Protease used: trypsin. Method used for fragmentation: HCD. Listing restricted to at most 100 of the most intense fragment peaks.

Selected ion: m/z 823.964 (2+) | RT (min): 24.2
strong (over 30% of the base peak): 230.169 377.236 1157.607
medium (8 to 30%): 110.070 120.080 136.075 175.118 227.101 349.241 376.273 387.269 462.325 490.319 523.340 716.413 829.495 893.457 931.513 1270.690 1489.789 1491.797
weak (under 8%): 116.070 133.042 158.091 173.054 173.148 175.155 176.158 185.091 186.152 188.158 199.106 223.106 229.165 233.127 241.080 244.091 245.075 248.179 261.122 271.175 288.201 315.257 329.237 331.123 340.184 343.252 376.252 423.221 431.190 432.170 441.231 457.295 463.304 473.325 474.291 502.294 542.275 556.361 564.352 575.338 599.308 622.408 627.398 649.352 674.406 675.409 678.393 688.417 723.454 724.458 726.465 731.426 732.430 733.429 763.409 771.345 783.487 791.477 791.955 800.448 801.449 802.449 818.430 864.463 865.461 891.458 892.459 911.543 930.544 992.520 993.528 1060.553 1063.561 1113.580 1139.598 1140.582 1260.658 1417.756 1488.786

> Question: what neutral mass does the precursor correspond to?
Mass (neutral) 1645.913 Da, computed as (m/z − 1.00728) × 2.

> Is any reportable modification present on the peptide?
Yes, a TMT 6/10/11-plex tag on the N-terminus.

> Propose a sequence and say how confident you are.
[TMT6plex]-FIPEITTNDVLR
Confidence in the match: near certain, 99%

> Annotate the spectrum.
230.169: cleaved tag, 377.236: b1, 1157.607: y10, 175.118: y1, 349.241: a1, 490.319: b2, 387.269: y3, 120.080: immonium F, 462.325: a2, 716.413: b4, 227.101: int PE, 931.513: y8, 1270.690: y11, 829.495: b5, 340.184: int IPE, 818.430: y7, 158.091: y1-NH3, 1260.658: b9, 271.175: y2-NH3, 1060.553: y9, 1139.598: y10-H2O, 288.201: y2, 930.544: b6, 1140.582: y10-NH3, 502.294: y4, 331.123: int TND, 199.106: int PE-CO, 599.308: y5-NH3, 441.231: int PEIT, 688.417: a4, 432.170: int TTND, 542.275: int PEITT

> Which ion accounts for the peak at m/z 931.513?
m/z 931.513 is assigned as y8, that is, the last 8 residues (ITTNDVLR), charge 1+.

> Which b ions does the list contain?
b1, b2, b4, b5, b6 and b9.

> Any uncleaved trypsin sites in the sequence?
None were missed.